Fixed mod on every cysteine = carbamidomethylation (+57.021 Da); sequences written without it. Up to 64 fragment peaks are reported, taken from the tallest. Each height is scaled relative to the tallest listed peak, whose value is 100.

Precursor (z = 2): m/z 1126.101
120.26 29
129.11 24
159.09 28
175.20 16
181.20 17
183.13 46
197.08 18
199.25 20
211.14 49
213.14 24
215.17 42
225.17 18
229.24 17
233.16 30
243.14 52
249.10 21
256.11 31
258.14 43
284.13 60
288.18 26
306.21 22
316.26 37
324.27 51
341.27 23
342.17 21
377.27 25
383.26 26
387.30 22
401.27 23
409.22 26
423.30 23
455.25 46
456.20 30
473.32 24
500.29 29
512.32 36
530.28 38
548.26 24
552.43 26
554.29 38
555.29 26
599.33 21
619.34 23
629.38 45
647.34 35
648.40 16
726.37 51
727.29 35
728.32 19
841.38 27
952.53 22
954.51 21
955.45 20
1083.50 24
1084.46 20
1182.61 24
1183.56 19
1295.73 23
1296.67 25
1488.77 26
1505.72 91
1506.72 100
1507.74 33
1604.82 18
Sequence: ELFTGVVPILVELDGDVNGHK 99%
Modified residues: none
Formula: C102H163N25O32
Monoisotopic mass: 2250.1896 Da
Matched intensity: 50%
Backbone bonds with an ion: 14 of 20
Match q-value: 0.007
Protein: Green fluorescent protein (GFP, P42212)
Measured neutral mass: 2250.187 Da
Marked peaks: 1506.72 y14 M+1 | 1505.72 y14 | 284.13 y2 | 243.14 b2 | 726.37 y7 | 455.25 y4 | 629.38 b6-18 | 215.17 a2 | 554.29 y5 | 530.28 b5-18 | 647.34 b6 | 120.26 Imm-F | 841.38 y8 | 1488.77 y14-17 | 1083.50 y10 | 1182.61 y11 | 548.26 b5 | 129.11 y1-18 | 473.32 b4-18 | 341.27 y3 | 619.34 a6 | 1295.73 y12 | 954.51 y9 | 1084.46 y10 M+1 | 1183.56 y11 M+1 | 225.17 b2-18 | 1604.82 y15 | 648.40 b6 M+1

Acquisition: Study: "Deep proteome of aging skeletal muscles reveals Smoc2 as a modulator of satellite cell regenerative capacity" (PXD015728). The sample was sourced from Homo sapiens. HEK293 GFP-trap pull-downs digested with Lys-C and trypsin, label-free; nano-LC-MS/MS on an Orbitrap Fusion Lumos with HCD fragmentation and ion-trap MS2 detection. Cleavage enzyme: trypsin. For these measurements the instrument was Orbitrap Fusion Lumos. Low-resolution MS/MS; allow 0.5 m/z on fragment masses.